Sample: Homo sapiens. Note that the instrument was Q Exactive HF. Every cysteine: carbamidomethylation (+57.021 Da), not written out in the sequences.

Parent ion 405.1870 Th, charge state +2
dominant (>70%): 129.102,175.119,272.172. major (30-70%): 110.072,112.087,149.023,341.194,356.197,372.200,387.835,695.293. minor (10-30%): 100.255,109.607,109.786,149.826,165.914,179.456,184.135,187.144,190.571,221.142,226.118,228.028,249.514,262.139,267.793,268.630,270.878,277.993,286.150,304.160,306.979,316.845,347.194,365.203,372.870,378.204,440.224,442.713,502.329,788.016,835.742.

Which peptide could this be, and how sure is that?
NKGAS(ph)PR
Confidence: almost certain
Other possibilities: none in contention

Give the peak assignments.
{"Imm-R-NH3": 112.087, "y_1": 175.119, "b_2-NH3": 226.118, "y_2": 272.172, "y_3-H3PO4": 341.194, "precursor-H3PO4++": 356.197, "b_5-H3PO4": 440.224}

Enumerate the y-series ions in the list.
y1 and y2.